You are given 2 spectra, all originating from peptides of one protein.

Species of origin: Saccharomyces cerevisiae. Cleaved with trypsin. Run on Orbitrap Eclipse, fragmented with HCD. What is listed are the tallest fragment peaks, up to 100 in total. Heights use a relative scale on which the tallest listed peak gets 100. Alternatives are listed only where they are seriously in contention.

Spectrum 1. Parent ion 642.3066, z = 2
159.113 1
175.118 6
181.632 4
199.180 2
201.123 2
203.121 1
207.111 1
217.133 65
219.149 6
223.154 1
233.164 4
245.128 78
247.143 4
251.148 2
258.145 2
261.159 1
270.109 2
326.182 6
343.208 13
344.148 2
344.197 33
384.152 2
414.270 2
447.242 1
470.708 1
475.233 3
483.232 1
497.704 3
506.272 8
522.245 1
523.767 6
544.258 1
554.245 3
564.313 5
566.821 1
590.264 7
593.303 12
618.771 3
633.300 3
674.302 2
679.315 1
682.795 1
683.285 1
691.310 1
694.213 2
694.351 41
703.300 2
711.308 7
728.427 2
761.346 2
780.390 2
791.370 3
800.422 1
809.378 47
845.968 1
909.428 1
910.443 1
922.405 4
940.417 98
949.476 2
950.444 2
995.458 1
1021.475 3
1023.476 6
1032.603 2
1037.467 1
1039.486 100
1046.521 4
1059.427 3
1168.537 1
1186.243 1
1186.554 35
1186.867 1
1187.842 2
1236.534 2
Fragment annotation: 175.118 y1; 343.208 y3; 506.272 y4; 593.303 y5; 694.351 y6; 809.378 y7; 940.417 y8; 470.708 y8++; 1039.486 y9; 1186.554 y10; 245.128 b2; 344.197 b3; 475.233 b4; 590.264 b5; 691.310 b6; 791.370 y7-H2O; 922.405 y8-H2O; 1021.475 y9-H2O; 1168.537 y10-H2O; 326.182 b3-H2O; 217.133 a2; 447.242 a4; 633.300 precursor-H2O++; 219.149 internal-FV-CO; 247.143 internal-FV
ID: PFVMDTSYPAR
Estimated confidence: 99%

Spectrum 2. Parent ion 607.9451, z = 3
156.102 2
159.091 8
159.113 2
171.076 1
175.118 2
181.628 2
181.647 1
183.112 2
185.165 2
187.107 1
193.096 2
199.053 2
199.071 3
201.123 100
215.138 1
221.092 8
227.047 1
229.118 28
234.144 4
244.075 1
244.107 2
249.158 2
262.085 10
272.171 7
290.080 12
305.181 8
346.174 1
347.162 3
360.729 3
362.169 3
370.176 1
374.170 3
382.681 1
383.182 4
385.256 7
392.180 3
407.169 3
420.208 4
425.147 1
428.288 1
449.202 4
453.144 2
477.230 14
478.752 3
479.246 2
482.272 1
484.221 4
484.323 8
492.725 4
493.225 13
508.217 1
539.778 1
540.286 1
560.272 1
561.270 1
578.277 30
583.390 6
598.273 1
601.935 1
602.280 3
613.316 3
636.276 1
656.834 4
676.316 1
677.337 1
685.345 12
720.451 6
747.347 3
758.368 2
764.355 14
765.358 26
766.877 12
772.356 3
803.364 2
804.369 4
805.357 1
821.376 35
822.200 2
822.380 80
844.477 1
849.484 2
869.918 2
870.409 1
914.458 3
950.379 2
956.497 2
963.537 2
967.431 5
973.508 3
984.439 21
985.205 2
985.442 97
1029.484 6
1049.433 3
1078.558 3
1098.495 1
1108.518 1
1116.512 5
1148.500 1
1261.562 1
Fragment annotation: 175.118 y1; 272.171 y2; 385.256 y3; 484.323 y4; 583.390 y5; 720.451 y6; 360.729 y6++; 849.484 y7; 963.537 y8; 482.272 y8++; 1078.558 y9; 539.778 y9++; 613.316 y10++; 656.834 y11++; 685.345 y12++; 766.877 y13++; 290.080 b2; 453.144 b3; 758.368 y13-NH3++; 262.085 a2; 425.147 a3; 601.935 precursor-H2O+++
ID: C(+57.02)EYGSFDNEHVVLPR
Estimated confidence: 99%

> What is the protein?
Hexokinase-2 (HXK2, P04807).

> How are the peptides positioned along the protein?
CEYGSFDNEHVVLPR (268-282), PFVMDTSYPAR (339-349).

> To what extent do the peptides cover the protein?
A total of 26 of 486 residues (5%).